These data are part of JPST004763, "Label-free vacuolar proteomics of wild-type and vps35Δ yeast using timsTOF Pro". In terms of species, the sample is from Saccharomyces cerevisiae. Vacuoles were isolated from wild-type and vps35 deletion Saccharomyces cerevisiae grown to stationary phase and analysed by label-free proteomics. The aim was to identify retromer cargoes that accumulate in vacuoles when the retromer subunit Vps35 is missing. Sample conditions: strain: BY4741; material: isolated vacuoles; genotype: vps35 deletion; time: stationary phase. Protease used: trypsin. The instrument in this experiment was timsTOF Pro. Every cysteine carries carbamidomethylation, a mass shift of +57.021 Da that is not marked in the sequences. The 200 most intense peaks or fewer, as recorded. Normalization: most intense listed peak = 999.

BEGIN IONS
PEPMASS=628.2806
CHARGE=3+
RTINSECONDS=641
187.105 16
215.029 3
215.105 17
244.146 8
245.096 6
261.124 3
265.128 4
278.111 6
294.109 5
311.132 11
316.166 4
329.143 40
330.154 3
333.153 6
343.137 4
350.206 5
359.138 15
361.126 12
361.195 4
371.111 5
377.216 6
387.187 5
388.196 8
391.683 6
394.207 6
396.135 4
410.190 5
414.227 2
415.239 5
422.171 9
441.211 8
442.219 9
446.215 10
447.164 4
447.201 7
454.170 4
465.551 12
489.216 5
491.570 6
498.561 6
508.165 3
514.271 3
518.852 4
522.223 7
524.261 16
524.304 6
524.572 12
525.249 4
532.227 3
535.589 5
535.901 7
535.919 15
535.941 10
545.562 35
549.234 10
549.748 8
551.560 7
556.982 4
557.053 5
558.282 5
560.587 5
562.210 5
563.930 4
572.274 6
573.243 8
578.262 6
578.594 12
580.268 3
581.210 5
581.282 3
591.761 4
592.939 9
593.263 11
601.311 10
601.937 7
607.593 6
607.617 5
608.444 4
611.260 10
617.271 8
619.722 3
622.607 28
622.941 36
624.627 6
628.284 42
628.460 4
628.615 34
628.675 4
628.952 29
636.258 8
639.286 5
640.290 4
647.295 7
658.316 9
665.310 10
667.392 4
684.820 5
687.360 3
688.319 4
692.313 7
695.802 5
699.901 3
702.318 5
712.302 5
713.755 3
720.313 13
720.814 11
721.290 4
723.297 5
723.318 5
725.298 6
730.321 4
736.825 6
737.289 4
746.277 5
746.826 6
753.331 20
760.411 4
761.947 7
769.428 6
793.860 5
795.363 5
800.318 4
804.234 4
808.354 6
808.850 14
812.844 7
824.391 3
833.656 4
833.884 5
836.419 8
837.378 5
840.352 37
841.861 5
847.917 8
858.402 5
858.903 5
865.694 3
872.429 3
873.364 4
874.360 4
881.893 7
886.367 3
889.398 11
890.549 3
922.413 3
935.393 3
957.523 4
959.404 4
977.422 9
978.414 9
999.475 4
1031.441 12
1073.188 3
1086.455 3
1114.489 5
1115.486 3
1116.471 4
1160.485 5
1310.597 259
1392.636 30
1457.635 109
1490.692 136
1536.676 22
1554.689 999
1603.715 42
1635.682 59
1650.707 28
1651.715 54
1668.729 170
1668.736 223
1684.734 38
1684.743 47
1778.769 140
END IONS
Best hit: DVNPM(ox)PVHSHNDYWR
Certainty: 90%
Mods: oxidation on M5; Chemical formula: C82H115N25O25S; Share of listed intensity explained: 63%; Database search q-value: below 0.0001; Protein: Altered inheritance of mitochondria protein 6 (AIM6, Q07716); Position in protein: 111-125; Taxon: Saccharomyces cerevisiae; Observed mass: 1881.820 Da
Interpreted peaks:
a2 187.105
b2 215.105
int(PM(ox)) 245.096
b3-H2O 311.132
b3 329.143
int(NPM(ox)) 359.138
y2 361.195
int(SHND) 454.170
y7²⁺ 489.216
y3 524.261
y8-NH3²⁺ 549.234
precursor-NH3³⁺ 622.607
precursor-NH3³⁺ isotope 622.941
precursor³⁺ 628.284
precursor³⁺ isotope 628.615
precursor³⁺ 2nd isotope 628.952
y4 639.286
y10-NH3²⁺ 647.295
int(PM(ox)PVHS) 665.310
y11-H2O²⁺ 720.313
y11-H2O²⁺ isotope 720.814
y5 753.331
y6-NH3 873.364
y6-NH3 isotope 874.360
y7-H2O 959.404
y7 977.422
y8 1114.489
y8 isotope 1115.486
y10 1310.597
y11 1457.635
y12-CH4SO 1490.692
y12-H2O 1536.676
y12 1554.689
y13-H2O 1650.707
y13-NH3 1651.715
y13 1668.736